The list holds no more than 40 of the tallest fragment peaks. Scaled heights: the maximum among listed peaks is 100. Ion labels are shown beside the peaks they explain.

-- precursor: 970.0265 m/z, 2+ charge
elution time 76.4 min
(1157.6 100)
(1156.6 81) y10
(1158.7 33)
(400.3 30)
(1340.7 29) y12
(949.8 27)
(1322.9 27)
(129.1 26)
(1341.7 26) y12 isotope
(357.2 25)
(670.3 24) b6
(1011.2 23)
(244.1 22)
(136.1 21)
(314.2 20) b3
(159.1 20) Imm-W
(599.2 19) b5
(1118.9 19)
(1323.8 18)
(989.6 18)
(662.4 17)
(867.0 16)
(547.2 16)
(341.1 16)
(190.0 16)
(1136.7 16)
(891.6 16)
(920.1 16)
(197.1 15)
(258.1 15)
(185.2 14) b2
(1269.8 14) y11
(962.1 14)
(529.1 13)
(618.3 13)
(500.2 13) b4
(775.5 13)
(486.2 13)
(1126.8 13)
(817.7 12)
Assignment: LAEWVAIPSVSAWPEKR
Est. probability: 90%
PTMs: none; Elemental formula: C91H139N23O24; Calculated mass: 1938.0363 Da; Mass error: +1.1 ppm; Share of listed intensity explained: 29%; Backbone bonds with an ion: 6 of 16; Order taken from the database: L1-A2, P8-R17

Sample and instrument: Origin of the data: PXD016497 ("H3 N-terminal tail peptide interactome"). The sample under study is from Xenopus laevis. The study asks why the histone variant H3.3, and in particular its serine 31, is required for Xenopus gastrulation. Biotinylated H3.3 N-terminal tail peptides (wild type, S31A, phospho-mimic S31D) were used as baits in pull-downs from interphase or mitotic Xenopus egg extracts to identify proteins attracted or repelled by the S31 change. Sample conditions: material: egg extract; extract: biotinylated H3.3 N-terminal tail peptide pull-down, streptavidin beads. Proteolysis was carried out with trypsin. Measured on Orbitrap Fusion (HCD). Fragment masses are of low resolution, good to about 0.5 m/z.